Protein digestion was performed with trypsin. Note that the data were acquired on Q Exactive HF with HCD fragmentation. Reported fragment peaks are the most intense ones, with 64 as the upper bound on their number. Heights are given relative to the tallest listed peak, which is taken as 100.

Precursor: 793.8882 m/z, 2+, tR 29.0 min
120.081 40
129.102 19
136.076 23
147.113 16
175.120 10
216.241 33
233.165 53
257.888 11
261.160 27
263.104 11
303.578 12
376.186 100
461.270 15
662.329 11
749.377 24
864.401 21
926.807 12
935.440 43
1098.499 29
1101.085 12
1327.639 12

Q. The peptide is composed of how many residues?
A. It has 14 residues.

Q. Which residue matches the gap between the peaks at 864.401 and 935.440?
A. Subtraction gives 71.039, which matches the residue mass of alanine (A) (71.037).

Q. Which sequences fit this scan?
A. IFDLYADSSNNTVK [99%]

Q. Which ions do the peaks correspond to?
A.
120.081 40 immonium F
129.102 19 y1-H2O
136.076 23 immonium Y
147.113 16 y1
175.120 10 n/a
216.241 33 n/a
233.165 53 a2
257.888 11 n/a
261.160 27 b2
263.104 11 int(FD)
303.578 12 n/a
376.186 100 b3
461.270 15 y4
662.329 11 n/a
749.377 24 y7
864.401 21 y8
926.807 12 n/a
935.440 43 y9
1098.499 29 y10
1101.085 12 n/a
1327.639 12 n/a

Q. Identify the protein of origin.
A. EF-hand domain-containing protein (H312_00659, A0A059F3W7), residues 8 to 21.

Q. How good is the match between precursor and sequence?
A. Compared with the calculated m/z (793.8885), the error amounts to -0.3 ppm.

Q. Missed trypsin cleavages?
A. Missed cleavages: none.

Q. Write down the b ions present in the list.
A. b2 and b3.